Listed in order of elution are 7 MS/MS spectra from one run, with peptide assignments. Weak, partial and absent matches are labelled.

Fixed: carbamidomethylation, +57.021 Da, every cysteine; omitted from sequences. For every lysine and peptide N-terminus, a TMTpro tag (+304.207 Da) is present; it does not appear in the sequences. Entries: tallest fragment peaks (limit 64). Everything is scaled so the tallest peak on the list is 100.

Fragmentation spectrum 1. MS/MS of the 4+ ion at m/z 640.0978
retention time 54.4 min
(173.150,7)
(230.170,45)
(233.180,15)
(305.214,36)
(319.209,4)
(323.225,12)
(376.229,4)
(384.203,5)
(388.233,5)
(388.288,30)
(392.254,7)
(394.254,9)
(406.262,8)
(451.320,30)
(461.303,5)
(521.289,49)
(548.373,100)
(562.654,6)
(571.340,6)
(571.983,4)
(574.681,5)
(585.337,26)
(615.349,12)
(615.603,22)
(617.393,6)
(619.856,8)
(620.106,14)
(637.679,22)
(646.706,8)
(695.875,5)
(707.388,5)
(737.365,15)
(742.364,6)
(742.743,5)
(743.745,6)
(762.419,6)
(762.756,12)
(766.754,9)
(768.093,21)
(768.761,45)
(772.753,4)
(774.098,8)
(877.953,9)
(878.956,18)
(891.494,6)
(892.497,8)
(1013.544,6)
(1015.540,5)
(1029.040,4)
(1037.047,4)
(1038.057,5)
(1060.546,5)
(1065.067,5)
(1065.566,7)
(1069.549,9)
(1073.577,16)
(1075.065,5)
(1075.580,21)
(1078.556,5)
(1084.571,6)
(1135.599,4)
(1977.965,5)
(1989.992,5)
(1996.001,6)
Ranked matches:
1) TDSEKPFRGSQS[+79.9663]PK at M+1 90%
2) TDSEKPFRGS[+79.9663]QSPK at M+1 5%
The site of the modification is ambiguous.
Neutral mass: 2556.362 Da (M+1 peak)
Fragment assignments, assuming the first: 451.320 (y1) | 548.373 (y2) | 406.262 (b1) | 521.289 (b2) | 737.365 (b4) | 585.337 (b5^2+) | 571.983 (b10^3+) | 617.393 (y3-H3PO4) | 615.349 (precursor-H3PO4^4+) | 305.214 (intact tag) | 615.603 (precursor-H3PO4^4+ iso1)

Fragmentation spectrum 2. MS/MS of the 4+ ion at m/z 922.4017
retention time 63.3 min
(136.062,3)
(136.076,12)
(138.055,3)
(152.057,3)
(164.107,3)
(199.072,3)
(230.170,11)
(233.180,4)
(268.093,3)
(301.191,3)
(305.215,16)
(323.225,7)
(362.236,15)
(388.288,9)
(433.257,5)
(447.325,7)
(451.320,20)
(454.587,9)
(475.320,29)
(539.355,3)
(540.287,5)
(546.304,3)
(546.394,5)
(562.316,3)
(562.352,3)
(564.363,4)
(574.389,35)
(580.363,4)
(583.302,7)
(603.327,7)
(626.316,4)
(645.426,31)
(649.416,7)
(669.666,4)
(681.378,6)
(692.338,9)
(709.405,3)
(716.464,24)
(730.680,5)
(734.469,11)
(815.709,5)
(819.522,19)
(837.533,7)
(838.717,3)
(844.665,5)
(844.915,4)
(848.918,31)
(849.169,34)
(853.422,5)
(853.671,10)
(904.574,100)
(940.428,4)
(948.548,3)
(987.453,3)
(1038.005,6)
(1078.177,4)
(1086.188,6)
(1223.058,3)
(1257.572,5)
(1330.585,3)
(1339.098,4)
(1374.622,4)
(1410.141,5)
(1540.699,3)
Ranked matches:
1) GLVAAYS[+79.9663]GES[+79.9663]DS[+79.9663]EEEQERGGPEREEK 85%
2) GLVAAY[+79.9663]S[+79.9663]GESDS[+79.9663]EEEQERGGPEREEK 5%
The site of the modification is ambiguous.
Neutral mass: 3685.578 Da
Fragment assignments, assuming the first: 451.320 (y1) | 580.363 (y2) | 709.405 (y3) | 433.257 (y4^2+) | 546.304 (y6^2+) | 603.327 (y8^2+) | 681.378 (y9^2+) | 454.587 (y9^3+) | 540.287 (y11^3+) | 583.302 (y12^3+) | 626.316 (y13^3+) | 362.236 (b1) | 475.320 (b2) | 574.389 (b3) | 645.426 (b4) | 716.464 (b5) | 562.352 (y2-H2O) | 1038.005 (y15-H3PO4^2+) | 948.548 (b7-H3PO4) | 447.325 (a2) | 546.394 (a3) | 136.076 (imm. Y) | 305.215 (intact tag)

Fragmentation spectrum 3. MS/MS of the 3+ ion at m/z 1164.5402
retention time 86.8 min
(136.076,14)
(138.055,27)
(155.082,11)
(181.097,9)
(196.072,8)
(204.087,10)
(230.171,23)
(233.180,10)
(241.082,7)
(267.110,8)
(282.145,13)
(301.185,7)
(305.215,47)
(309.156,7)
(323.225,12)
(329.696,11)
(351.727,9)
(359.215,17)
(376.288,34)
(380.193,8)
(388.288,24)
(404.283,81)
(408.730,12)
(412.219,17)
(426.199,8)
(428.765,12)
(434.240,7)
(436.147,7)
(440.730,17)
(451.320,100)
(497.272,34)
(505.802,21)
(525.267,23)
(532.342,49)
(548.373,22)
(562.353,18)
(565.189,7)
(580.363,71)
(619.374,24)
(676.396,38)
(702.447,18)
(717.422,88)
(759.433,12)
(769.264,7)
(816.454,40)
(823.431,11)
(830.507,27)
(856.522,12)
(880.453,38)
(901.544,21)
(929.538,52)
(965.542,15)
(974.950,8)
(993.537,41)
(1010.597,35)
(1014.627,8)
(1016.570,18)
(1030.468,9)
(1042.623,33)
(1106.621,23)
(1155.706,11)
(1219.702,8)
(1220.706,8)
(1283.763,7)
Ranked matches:
1) VQSGM[+15.9949]GLILQGYES[+79.9663]GS[+79.9663]EEEGEIHEK at M+1 40%
2) VQSGM[+15.9949]GLILQGY[+79.9663]ES[+79.9663]GSEEEGEIHEK at M+1 30%
3) VQSGM[+15.9949]GLILQGY[+79.9663]ESGS[+79.9663]EEEGEIHEK at M+1 25%
The site of the modification is ambiguous.
Neutral mass: 3490.599 Da (M+1 peak)
Fragment assignments, assuming the first: 451.320 (y1) | 580.363 (y2) | 717.422 (y3) | 359.215 (y3^2+) | 830.507 (y4) | 1016.570 (y6) | 404.283 (b1) | 532.342 (b2) | 619.374 (b3) | 676.396 (b4) | 823.431 (b5) | 880.453 (b6) | 993.537 (b7) | 1106.621 (b8) | 1219.702 (b9) | 562.353 (y2-H2O) | 759.433 (b5-CH4SO) | 816.454 (b6-CH4SO) | 929.538 (b7-CH4SO) | 1042.623 (b8-CH4SO) | 1155.706 (b9-CH4SO) | 1283.763 (b10-CH4SO) | 376.288 (a1) | 965.542 (a7) | 267.110 (internal HE) | 380.193 (internal EIH) | 136.076 (imm. Y) | 305.215 (intact tag) | 1220.706 (b9 iso1)

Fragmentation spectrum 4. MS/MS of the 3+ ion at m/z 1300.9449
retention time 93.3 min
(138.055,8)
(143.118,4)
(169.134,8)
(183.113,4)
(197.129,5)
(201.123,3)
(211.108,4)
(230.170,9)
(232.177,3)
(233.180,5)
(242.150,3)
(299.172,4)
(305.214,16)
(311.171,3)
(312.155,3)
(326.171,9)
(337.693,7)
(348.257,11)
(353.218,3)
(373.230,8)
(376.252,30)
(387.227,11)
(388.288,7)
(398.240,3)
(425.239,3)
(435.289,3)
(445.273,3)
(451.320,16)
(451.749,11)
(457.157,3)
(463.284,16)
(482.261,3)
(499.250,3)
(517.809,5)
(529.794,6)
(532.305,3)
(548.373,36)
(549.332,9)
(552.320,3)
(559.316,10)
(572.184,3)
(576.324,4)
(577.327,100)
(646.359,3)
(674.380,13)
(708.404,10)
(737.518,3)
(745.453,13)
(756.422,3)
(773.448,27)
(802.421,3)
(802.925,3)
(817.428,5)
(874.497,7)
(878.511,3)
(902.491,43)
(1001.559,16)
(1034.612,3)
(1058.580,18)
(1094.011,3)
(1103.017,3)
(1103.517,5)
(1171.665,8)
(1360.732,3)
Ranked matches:
1) ASNPVEVGIQVT[+79.9663]PEDDDCLSTSS[+79.9663]RGICPK at M+1 35%
2) ASNPVEVGIQVTPEDDDCLS[+79.9663]TSS[+79.9663]RGICPK at M+1 25%
3) ASNPVEVGIQVT[+79.9663]PEDDDCLSTS[+79.9663]SRGICPK at M+1 10%
4) ASNPVEVGIQVTPEDDDCLS[+79.9663]TS[+79.9663]SRGICPK at M+1 5%
The site of the modification is ambiguous.
Neutral mass: 3899.813 Da (M+1 peak)
Fragment assignments, assuming the first: 451.320 (y1) | 548.373 (y2) | 708.404 (y3) | 878.511 (y5) | 1034.612 (y6) | 517.809 (y6^2+) | 376.252 (b1) | 463.284 (b2) | 577.327 (b3) | 674.380 (b4) | 773.448 (b5) | 902.491 (b6) | 1001.559 (b7) | 1058.580 (b8) | 1171.665 (b9) | 552.320 (y7-H3PO4^2+) | 646.359 (y9-H3PO4^2+) | 445.273 (b2-H2O) | 559.316 (b3-H2O) | 756.422 (b5-NH3) | 348.257 (a1) | 435.289 (a2) | 549.332 (a3) | 745.453 (a5) | 874.497 (a6) | 169.134 (internal PV-CO) | 183.113 (internal LS-H2O) | 197.129 (internal PV) | 201.123 (internal LS) | 242.150 (internal IQ) | 299.172 (internal GIQ) | 311.171 (internal NPV) | 326.171 (internal PVE) | 398.240 (internal VGIQ) | 425.239 (internal PVEV) | 457.157 (internal PEDD) | 482.261 (internal PVEVG) | 572.184 (internal PEDDD) | 305.214 (intact tag)

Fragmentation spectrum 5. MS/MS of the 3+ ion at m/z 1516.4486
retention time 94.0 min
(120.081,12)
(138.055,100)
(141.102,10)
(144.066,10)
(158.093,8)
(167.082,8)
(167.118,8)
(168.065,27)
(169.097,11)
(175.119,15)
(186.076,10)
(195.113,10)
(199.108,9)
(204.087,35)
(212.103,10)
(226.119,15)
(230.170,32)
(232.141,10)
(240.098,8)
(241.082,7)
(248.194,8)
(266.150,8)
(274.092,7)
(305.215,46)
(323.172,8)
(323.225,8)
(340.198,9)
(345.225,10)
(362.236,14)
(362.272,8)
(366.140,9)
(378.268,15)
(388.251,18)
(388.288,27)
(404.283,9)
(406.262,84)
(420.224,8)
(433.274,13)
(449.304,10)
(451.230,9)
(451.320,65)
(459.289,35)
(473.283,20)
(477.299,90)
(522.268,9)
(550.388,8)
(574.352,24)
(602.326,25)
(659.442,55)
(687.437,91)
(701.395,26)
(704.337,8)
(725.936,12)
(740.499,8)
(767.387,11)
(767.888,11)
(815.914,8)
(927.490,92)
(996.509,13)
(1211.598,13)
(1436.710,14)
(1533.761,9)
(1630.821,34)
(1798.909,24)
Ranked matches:
1) TAPLPPAGQATTFQM[+15.9949]TLNGKPAPPPQSQS[+79.9663]PEVEQLGR at M+1 90%
Neutral mass: 4546.324 Da (M+1 peak)
Fragment assignments: 175.119 (y1) | 232.141 (y2) | 345.225 (y3) | 473.283 (y4) | 602.326 (y5) | 701.395 (y6) | 927.490 (y8) | 406.262 (b1) | 477.299 (b2) | 574.352 (b3) | 687.437 (b4) | 158.093 (y1-NH3) | 996.509 (y9-H3PO4) | 1211.598 (y11-H3PO4) | 1436.710 (y13-H3PO4) | 1533.761 (y14-H3PO4) | 767.387 (y14-H3PO4^2+) | 1630.821 (y15-H3PO4) | 815.914 (y15-H3PO4^2+) | 1798.909 (y17-H3PO4) | 459.289 (b2-H2O) | 378.268 (a1) | 449.304 (a2) | 659.442 (a4) | 141.102 (internal AP-CO) | 167.118 (internal PP-CO) | 169.097 (internal AP) | 195.113 (internal PP) | 226.119 (internal PQ) | 266.150 (internal PPA) | 323.172 (internal PPQ) | 420.224 (internal PPPQ) | 451.230 (internal PPAGQ) | 522.268 (internal PPAGQA) | 120.081 (imm. F) | 305.215 (intact tag) | 767.888 (y14-H3PO4^2+ iso1)

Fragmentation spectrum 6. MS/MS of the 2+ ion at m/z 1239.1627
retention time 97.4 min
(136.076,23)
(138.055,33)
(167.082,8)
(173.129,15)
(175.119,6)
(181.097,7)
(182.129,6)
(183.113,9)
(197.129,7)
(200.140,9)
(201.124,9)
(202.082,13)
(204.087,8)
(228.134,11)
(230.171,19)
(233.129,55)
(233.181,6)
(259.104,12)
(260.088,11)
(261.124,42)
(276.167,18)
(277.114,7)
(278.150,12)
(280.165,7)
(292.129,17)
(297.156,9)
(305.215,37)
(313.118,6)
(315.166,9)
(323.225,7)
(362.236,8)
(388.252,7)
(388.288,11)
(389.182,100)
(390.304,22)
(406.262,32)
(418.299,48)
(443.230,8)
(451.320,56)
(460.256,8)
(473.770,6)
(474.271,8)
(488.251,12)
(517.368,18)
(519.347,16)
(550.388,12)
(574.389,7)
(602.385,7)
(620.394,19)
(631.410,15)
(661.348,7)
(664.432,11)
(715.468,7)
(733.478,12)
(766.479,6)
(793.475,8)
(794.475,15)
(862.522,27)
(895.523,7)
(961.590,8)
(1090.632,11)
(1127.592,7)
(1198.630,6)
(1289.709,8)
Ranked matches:
1) TITLEVEPS[+79.9663]DTIENVK at M+1 65%
2) TITLEVEPSDT[+79.9663]IENVK at M+1 30%
The site of the modification is ambiguous.
Neutral mass: 2476.311 Da (M+1 peak)
Fragment assignments, assuming the first: 451.320 (y1) | 550.388 (y2) | 664.432 (y3) | 793.475 (y4) | 406.262 (b1) | 519.347 (b2) | 620.394 (b3) | 733.478 (b4) | 862.522 (b5) | 961.590 (b6) | 1090.632 (b7) | 602.385 (b3-H2O) | 715.468 (b4-H2O) | 305.215 (intact tag) | 794.475 (y4 iso1)

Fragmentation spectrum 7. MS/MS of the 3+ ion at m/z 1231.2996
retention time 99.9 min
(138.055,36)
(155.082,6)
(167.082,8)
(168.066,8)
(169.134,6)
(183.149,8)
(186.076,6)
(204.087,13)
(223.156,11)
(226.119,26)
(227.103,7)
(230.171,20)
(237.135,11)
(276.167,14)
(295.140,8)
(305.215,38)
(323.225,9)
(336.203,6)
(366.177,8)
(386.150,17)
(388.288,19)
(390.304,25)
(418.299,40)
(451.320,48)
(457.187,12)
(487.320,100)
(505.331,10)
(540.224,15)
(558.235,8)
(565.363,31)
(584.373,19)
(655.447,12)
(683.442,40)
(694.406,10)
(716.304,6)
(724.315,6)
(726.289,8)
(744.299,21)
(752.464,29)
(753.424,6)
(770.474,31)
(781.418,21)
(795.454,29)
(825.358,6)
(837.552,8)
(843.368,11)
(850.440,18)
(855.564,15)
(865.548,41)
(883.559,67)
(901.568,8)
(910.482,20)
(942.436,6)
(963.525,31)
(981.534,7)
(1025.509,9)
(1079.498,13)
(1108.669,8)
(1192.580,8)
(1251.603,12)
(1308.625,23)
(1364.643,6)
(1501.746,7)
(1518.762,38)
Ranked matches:
1) IS[+79.9663]PVSLPQCATGEVVHIPIGPEDDTENK at M+1 99%
Neutral mass: 3690.877 Da (M+1 peak)
Fragment assignments: 451.320 (y1) | 565.363 (y2) | 694.406 (y3) | 795.454 (y4) | 910.482 (y5) | 1025.509 (y6) | 1251.603 (y8) | 1308.625 (y9) | 1518.762 (y11) | 418.299 (b1) | 781.418 (b4) | 981.534 (b6) | 1501.746 (y11-NH3) | 487.320 (b2-H3PO4) | 584.373 (b3-H3PO4) | 683.442 (b4-H3PO4) | 770.474 (b5-H3PO4) | 850.440 (b5-H2O) | 883.559 (b6-H3PO4) | 963.525 (b6-H2O) | 1108.669 (b8-H3PO4) | 390.304 (a1) | 753.424 (a4) | 155.082 (internal GP) | 226.119 (internal PQ) | 227.103 (internal PE) | 237.135 (internal VH) | 336.203 (internal VVH) | 386.150 (internal PQC) | 457.187 (internal PQCA) | 558.235 (internal PQCAT) | 305.215 (intact tag)

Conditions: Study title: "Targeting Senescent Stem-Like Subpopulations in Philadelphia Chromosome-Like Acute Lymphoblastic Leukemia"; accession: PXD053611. This sample is of Mus musculus origin. Recorded for this sample: run type: fraction series; material: leukemia cells from xenograft; health: CRLF2-rearranged Ph-like B-cell acute lymphoblastic leukemia; treatment: ruxolitinib in vivo; extract: TiO2 phosphopeptide enrichment; mixed channels: ruxolitinib 0, 3, 7, 28, 56 days in two xenograft models; fraction: 17. The proteins underwent trypsin digestion. Instrument and fragmentation method: Q Exactive HF, HCD.